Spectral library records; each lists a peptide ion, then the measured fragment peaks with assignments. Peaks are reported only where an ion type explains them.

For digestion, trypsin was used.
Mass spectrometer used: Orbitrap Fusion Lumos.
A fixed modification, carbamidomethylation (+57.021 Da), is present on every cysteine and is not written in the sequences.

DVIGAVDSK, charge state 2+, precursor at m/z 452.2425
101.071   1 internal GA-28
129.066   2 internal GA
129.102   6 y(1)-18
130.086   2 y(1)-17
143.118   2 internal IG-28
147.113   5 y(1)
171.113   5 internal IG
187.107   100 a(2)
215.102   29 b(2)
216.108   1 y(4)-17^2+
216.134   4 y(2)-18
228.133   3 internal GAV
234.144   30 y(2)
242.149   8 internal IGA
280.139   2 y(6)-17^2+
286.139   2 internal AVD
302.133   1 internal VDS
328.186   1 b(3)
331.162   3 y(3)-18
341.219   2 internal VIGA
343.160   6 internal GAVD
345.195   1 y(7)^2+
349.171   22 y(3)
385.209   1 b(4)
448.239   8 y(4)
456.245   2 b(5)
519.277   11 y(5)
558.285   3 y(6)-18
576.297   69 y(6)
671.374   2 y(7)-18
689.381   45 y(7)
ID confidence: high, 99%